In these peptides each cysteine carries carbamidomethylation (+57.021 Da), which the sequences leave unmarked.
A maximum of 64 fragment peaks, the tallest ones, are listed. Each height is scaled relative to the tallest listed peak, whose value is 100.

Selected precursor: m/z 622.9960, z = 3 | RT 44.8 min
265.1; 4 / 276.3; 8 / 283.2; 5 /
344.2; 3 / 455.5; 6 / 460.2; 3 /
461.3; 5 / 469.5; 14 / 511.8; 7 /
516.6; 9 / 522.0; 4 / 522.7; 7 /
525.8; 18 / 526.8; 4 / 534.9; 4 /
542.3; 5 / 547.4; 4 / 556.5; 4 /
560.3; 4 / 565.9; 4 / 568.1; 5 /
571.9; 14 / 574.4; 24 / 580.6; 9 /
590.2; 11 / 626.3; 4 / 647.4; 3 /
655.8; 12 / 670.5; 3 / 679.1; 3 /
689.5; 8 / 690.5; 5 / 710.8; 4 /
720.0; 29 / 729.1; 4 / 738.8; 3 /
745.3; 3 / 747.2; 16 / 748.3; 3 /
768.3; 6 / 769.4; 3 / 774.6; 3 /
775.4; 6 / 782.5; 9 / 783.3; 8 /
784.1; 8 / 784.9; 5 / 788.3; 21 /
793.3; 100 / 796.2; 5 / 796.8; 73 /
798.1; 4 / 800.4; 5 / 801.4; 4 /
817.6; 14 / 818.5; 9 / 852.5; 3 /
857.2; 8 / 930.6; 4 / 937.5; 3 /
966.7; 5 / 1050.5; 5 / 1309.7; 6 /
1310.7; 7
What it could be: {"GPKPMDSSHIKVTNVKE": "99%"}
PTMs: none
Calculated monoisotopic mass: 1865.9669 Da
Error: -0.4 ppm
Taxon: Schizosaccharomyces pombe
Termini: one end was not made by the enzyme
Peak identities: 276.3 -> y2 +KE | 689.5 -> y6 | 817.6 -> y7 +K | 930.6 -> y8 +I | 679.1 -> y12^2+ | 793.3 -> y14^2+ +PM | 857.2 -> y15^2+ +K | 571.9 -> y15^3+ | 283.2 -> b3 +GPK | 626.3 -> b6 +PMD | 800.4 -> b8 +SS | 937.5 -> b9 +H | 469.5 -> b9^2+ | 1050.5 -> b10 +I | 525.8 -> b10^2+ | 747.2 -> b14^2+ | 796.8 -> b15^2+ +V | 574.4 -> b16^3+ +K | 784.1 -> y14-18^2+ | 782.5 -> b8-18 | 590.2 -> b11^2+ or y5 | 818.5 -> y7 isotope

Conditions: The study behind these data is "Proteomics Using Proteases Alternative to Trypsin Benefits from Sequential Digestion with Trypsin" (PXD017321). The sample originates from Schizosaccharomyces pombe OY26. Experimental condition: strain: oy26; material: whole cell lysate; extract: in-gel digest with GluC. The protease here was Glu-C. Note that the data were acquired on LTQ Orbitrap Elite with CID fragmentation. MS2 resolution: low (0.5 m/z tolerance).